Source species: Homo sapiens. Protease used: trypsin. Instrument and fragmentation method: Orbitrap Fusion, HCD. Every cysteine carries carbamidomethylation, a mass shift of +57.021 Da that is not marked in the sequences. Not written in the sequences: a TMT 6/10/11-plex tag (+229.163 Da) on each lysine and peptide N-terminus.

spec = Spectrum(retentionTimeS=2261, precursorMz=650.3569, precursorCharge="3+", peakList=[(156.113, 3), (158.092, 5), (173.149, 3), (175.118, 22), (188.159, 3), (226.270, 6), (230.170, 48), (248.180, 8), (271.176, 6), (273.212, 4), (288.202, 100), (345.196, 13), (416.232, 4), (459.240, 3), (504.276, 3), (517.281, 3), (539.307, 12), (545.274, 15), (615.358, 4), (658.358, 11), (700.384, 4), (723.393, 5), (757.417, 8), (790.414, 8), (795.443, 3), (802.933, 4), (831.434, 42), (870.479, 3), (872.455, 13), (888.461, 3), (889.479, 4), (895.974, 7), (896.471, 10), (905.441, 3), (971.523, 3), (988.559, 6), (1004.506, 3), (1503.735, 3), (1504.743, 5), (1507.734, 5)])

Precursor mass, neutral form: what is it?
With 1.00728 as the proton mass, (m/z − 1.00728) × 3 = 1948.049 Da.

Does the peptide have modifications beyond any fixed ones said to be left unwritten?
No, nothing to report.

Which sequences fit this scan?
* DAELVDKSETDLR (confidence 0.99)

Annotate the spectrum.
y2 288.202, cleaved tag 230.170, b11 2+ 831.434, y1 175.118, b3 545.274, b6 872.455, b1 345.196, y7 2+ 539.307, b4 658.358, y2-NH3 271.176, b9 2+ 723.393, y1-NH3 158.092, b7 2+ 615.358, b2 416.232, y12 2+ 802.933, a3 517.281, y4 504.276

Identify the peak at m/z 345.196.
Assignment for m/z 345.196: b1, i.e. the first residue (D), charge 1+.

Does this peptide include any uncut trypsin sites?
Cleavage was missed after K7, for a total of 1.